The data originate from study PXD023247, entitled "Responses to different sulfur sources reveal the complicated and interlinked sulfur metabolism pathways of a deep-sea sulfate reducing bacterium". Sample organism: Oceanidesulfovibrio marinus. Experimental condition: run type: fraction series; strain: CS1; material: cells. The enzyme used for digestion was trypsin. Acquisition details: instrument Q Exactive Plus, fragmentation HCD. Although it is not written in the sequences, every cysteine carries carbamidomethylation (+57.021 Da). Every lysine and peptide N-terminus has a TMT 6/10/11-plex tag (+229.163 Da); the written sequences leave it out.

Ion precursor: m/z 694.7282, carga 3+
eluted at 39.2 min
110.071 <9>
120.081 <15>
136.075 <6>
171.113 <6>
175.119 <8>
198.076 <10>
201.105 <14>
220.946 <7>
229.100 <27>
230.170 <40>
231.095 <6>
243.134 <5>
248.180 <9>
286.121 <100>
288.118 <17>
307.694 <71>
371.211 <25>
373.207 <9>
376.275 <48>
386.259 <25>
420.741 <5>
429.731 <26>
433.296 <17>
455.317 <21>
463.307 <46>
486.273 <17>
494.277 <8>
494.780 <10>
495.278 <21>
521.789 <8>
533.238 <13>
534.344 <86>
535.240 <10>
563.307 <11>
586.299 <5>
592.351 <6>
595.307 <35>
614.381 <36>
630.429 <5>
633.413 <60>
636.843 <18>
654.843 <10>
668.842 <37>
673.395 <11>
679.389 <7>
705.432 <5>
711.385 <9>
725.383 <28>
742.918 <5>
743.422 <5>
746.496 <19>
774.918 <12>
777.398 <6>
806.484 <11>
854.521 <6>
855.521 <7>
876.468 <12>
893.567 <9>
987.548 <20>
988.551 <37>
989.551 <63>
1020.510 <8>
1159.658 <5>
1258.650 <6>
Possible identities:
1. RLDPETTM[Oxidation]FLVASK | 99%
PTMs: oxidation on M8; Order not fixed by the main ion series: R1-D3, P4-E5
Fragment assignments:
  534.344 y3
  307.694 b3++
  633.413 y4
  376.275 y1
  463.307 y2
  230.170 whole tag
  668.842 b9++
  614.381 b3
  595.307 b8++
  725.383 b10++
  746.496 y5
  120.081 Imm-F
  774.918 b11++
  673.395 precursor-CH4SO+++
  893.567 y6
  521.789 b7++
  231.095 internal-ET
  171.113 internal-VA
  586.299 b8-H2O++
  420.741 b5++